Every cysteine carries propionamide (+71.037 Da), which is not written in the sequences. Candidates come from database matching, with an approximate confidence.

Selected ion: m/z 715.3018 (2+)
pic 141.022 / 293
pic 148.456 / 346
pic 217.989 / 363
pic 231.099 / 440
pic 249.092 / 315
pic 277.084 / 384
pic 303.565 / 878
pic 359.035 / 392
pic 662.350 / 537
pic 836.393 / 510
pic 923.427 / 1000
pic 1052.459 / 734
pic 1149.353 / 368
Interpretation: TEM[+15.9949]ESCSSALER (0.90)
Modifications: oxidation on M3; Matched intensity: 60%; Bonds covered: 5 of 11; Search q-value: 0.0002; Protein match: Proline dehydrogenase 1, mitochondrial (PRODH, Q148G5); Order taken from the database: T1-E2, S7-R12
Peak assignments:
pic 141.022 / 293 "?"
pic 148.456 / 346 "?"
pic 217.989 / 363 "?"
pic 231.099 / 440 "b2"
pic 249.092 / 315 "int EM[+15.9949]-CO"
pic 277.084 / 384 "int EM[+15.9949]"
pic 303.565 / 878 "?"
pic 359.035 / 392 "?"
pic 662.350 / 537 "y6"
pic 836.393 / 510 "y7"
pic 923.427 / 1000 "y8"
pic 1052.459 / 734 "y9"
pic 1149.353 / 368 "?"

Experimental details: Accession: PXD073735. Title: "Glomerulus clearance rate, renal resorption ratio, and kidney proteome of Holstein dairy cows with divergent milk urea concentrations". Species: Bos taurus. Conditions of this sample: strain: German Holstein; material: kidney cortex and medulla; medium: total mixed ration, 15% crude protein. Digestion protease: trypsin. What were the spectra measured on? Q Exactive HF.